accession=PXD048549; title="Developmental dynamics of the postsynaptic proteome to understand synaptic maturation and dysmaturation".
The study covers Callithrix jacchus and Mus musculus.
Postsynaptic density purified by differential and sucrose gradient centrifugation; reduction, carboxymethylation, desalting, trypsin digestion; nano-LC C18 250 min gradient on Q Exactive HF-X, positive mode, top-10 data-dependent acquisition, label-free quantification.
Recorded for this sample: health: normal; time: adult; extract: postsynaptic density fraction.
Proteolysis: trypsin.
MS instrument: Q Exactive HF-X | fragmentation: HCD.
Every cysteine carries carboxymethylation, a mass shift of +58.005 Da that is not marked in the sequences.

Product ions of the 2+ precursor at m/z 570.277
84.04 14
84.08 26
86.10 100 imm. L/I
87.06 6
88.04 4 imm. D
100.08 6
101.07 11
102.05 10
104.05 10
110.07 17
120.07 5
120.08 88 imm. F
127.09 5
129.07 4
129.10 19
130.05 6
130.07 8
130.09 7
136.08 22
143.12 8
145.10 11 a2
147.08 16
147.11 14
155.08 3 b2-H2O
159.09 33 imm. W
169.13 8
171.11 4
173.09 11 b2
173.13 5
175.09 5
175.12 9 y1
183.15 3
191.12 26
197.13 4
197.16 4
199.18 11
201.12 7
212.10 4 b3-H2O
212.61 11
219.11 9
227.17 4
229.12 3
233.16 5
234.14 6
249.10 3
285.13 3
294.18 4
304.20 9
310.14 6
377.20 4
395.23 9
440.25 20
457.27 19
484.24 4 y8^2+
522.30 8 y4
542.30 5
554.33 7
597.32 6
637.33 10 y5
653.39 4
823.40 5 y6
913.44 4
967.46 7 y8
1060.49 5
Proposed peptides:
* ATGSWDSFLR (prob. 0.75)
Observed mass: 1138.539 Da